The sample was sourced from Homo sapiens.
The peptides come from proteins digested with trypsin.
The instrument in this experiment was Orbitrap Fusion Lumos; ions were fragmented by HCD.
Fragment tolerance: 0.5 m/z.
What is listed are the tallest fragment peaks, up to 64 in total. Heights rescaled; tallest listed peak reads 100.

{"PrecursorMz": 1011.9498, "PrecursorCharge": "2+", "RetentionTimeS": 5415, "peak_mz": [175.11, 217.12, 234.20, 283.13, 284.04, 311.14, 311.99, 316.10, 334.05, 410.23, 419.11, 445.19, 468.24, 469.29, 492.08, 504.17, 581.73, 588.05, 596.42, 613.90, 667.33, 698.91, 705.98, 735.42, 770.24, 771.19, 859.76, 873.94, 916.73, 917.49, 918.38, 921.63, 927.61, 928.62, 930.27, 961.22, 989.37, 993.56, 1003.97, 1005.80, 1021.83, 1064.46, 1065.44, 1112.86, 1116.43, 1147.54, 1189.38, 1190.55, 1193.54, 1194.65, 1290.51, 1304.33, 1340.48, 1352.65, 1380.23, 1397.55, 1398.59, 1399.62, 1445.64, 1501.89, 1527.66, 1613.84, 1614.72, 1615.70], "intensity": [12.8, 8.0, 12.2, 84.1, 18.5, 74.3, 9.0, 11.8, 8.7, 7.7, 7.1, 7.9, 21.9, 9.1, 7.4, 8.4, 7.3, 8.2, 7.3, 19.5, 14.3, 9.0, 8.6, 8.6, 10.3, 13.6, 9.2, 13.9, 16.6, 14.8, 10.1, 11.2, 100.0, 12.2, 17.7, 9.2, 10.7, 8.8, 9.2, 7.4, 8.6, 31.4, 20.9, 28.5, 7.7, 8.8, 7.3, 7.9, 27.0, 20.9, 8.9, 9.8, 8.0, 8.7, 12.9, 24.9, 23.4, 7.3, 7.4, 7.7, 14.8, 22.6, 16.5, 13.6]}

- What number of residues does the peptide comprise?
  Length: 17 residues.

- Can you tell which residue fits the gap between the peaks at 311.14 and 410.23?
  Gap of 99.09 observed, consistent with residue mass 99.07 for valine (V).

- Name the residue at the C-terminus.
  Lysine (K)

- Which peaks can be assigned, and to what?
  234.20 (y2) | 468.24 (y4) | 596.42 (y5) | 667.33 (y6) | 770.24 (y7) | 1064.46 (y9) | 1193.54 (y10) | 1340.48 (y11) | 1397.55 (y12) | 311.14 (b2) | 410.23 (b3) | 217.12 (y2-NH3) | 283.13 (a2) | 1527.66 (a13) | 1065.44 (y9 13C) | 1194.65 (y10 13C) | 1398.59 (y12 13C)

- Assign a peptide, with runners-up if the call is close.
  YFVSEGFEFFCAQSFSK
ID confidence: near certain, 99%

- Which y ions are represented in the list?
  y2, y4, y5, y6, y7, y9, y10, y11 and y12.

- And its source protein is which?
  Aspartate aminotransferase, cytoplasmic (GOT1, P17174), residues 243 to 259.

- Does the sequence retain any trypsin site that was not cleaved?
  None present.